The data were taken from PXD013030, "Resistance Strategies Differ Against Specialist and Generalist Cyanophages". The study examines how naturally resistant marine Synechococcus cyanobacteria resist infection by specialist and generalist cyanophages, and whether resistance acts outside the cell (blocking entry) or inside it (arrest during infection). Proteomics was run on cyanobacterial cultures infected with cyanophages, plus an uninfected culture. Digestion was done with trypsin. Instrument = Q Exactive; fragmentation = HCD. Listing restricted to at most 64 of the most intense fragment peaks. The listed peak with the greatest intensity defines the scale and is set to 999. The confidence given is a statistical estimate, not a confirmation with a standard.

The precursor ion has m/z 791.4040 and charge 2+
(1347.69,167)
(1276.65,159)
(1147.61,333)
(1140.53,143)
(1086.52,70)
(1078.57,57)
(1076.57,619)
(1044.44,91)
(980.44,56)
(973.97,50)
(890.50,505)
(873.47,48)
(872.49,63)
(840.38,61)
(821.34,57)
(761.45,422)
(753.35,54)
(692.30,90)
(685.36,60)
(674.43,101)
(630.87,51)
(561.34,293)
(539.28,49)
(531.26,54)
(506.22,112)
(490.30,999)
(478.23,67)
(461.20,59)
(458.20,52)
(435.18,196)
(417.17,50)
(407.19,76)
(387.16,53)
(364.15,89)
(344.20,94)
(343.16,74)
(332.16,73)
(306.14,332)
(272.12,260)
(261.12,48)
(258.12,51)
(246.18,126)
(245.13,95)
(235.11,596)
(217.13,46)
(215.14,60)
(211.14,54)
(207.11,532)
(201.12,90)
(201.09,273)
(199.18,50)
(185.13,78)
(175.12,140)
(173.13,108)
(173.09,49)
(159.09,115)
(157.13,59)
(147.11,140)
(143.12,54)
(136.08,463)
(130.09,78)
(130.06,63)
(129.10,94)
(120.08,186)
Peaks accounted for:
120.08 Imm-F
129.10 y1-H2O
130.09 y1-NH3
136.08 Imm-Y
147.11 y1
157.13 int(LA-CO)
159.09 Imm-W
173.09 int(AE-CO)
173.13 int(SL-CO)
185.13 int(LA)
201.09 int(AE)
201.12 int(SL)
207.11 a2
217.13 int(PF-CO)
235.11 b2
245.13 int(PF)
246.18 y2
258.12 int(AW)
272.12 int(AEA)
306.14 b3
344.20 int(PFV)
364.15 int(YAE)
387.16 int(EAW)
407.19 a4
417.17 b4-H2O
435.18 b4
458.20 int(AEAW)
478.23 a5
490.30 y4
506.22 b5
561.34 y5
674.43 y6
692.30 b6
761.45 y7
821.34 b7
872.49 y8-H2O
873.47 y8-NH3
890.50 y8
1076.57 y9
1147.61 y10
1276.65 y11
1347.69 y12
First choice: AYAEAWESLAPFVK
Confidence in the match: high
Formula: C76H108N16O21 | Mass error: +3.8 ppm | Intensity explained: 85% | Backbone bonds with an ion: 11 of 13 | Neutral mass: 1580.793 Da | Residues the ladder does not order: A1-Y2, P11-F12